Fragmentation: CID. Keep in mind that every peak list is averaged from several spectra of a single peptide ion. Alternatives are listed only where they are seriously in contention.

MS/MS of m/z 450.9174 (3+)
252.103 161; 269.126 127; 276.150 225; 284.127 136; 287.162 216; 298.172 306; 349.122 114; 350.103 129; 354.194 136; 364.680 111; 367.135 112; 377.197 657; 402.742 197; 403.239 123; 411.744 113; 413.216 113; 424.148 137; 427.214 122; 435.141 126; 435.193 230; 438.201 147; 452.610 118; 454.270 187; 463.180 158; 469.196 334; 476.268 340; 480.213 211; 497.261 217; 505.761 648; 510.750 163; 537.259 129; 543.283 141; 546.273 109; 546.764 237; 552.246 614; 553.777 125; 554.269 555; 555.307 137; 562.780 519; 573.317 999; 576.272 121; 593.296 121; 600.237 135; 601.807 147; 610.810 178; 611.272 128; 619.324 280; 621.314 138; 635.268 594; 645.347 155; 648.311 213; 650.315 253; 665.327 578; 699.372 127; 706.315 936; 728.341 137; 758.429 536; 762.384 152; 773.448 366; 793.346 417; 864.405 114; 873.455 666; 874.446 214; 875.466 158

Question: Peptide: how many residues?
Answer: Peptide length = 12 residues.

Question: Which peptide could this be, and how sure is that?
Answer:
1) LLNHDGKPVTEK [0.99]

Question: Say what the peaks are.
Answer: y2 (276.150); y3 (377.197); y4 (476.268); y5 (573.317); y5++ (287.162); y7 (758.429); y8 (873.455); y9++ (505.761); y10++ (562.780); y11++ (619.324); y11+++ (413.216); b5 (593.296); b6 (650.315); b8 (875.466); y5-H2O (555.307); y10-H2O++ (553.777); y10-NH3++ (554.269); y11-NH3++ (610.810); b5-NH3 (576.272); int. NH (252.103); int. PVT (298.172); int. NHD (367.135); int. NHDG (424.148); int. PVTE (427.214); int. HDGK (438.201); int. LNHD (480.213); y8 isotope (874.446)